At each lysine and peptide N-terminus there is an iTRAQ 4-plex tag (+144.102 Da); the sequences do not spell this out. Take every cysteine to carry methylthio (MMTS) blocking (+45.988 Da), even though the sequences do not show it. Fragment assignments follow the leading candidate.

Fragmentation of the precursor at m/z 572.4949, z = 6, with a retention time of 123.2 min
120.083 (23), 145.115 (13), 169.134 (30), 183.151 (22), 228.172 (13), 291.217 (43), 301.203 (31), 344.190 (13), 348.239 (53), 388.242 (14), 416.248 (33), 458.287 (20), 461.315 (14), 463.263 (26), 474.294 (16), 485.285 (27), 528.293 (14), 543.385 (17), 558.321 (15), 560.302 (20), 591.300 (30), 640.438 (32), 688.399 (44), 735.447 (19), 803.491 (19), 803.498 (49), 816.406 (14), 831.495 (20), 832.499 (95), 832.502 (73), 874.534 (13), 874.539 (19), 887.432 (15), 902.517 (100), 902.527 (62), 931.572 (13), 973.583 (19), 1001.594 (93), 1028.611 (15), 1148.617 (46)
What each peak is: y(1)+ +K (291.217) | y(2)+ +G (348.239) | y(3)+ +D (463.263) | y(4)+ +K (735.447) | y(5)+ +P (832.502) | y(6)+ +V (931.572) | y(7)+ +P (1028.611) | y(8)++ +S (558.321) | b(5)+ (831.495) | b(5)++ (416.248) | b(6)+ +A (902.527) | b(7)+ +V (1001.594) | b(8)+ +M[Oxidation] (1148.617) | a(3)+ (543.385) | a(5)+ (803.498) | a(6)+ (874.534) | imm. F (120.083)
Interpretation: KGPPYAVM[Oxidation]PVIDPIVAGTGFSPVPKDGK
Confidence: strong
Runners-up: none
Molecular formula: C148[13C]12H257N35[15N]4O41S; Cleavages seen: 12 of 27; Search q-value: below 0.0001; Protein: Rusticyanin (rus, B7JAQ0); Protein's organism: Acidithiobacillus ferrooxidans; Precursor neutral mass: 3428.926 Da; Order taken from the database: K1-Y5, P9-F20

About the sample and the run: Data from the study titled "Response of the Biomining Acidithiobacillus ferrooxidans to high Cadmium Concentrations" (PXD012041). Sample origin: Acidithiobacillus ferrooxidans ATCC 53993. Sample details: strain: ATCC 53993; material: cells; itraq mix: control (114), adapted to 100 mM CdSO4 (115), 60 min shock in 75 mM CdSO4 (116). Digest: trypsin. The measurements were made on TripleTOF 5600.